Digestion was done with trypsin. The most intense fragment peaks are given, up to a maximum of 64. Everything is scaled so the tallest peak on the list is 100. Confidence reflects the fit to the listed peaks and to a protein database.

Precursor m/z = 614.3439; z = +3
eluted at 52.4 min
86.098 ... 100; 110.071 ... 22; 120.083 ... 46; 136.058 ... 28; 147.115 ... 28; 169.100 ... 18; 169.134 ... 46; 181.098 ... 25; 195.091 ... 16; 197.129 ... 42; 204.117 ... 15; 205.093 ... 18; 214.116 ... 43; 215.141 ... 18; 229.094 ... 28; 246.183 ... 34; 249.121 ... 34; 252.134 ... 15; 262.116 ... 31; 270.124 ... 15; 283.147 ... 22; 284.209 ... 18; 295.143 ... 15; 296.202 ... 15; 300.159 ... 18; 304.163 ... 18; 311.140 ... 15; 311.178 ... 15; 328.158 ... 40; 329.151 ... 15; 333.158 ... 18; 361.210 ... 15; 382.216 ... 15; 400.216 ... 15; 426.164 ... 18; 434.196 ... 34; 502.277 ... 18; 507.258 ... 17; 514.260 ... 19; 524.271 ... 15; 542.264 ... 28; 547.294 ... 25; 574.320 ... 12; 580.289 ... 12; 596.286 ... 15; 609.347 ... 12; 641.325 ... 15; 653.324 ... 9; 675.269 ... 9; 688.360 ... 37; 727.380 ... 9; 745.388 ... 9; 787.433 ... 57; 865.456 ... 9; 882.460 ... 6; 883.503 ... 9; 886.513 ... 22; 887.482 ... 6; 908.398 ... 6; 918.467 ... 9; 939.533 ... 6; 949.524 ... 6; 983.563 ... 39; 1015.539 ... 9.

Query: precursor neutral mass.
Multiplying (m/z − 1.00728) by 3 gives a neutral mass of 1840.010 Da.

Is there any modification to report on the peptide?
No modifications to list.

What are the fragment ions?
y_1 = 147.115; y_2 = 246.183; y_3 = 361.210; y_5 = 574.320; y_6 = 688.360; y_7 = 787.433; y_8 = 886.513; y_9 = 983.563; b_2 = 215.141; b_5 = 547.294; b_7 = 745.388; b_2-H2O = 197.129; b_7-H2O = 727.380; internal NAP = 283.147; internal PVV = 296.202; internal VNN = 328.158; internal NVD = 329.151; internal FNA = 333.158; immonium L/I = 86.098; immonium F = 120.083

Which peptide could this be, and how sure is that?
* ITFNAPTIPVVNNVDVK, 99%

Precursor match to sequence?
With a calculated m/z of 614.3438, the error comes to +0.2 ppm.

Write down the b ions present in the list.
b2, b5 and b7.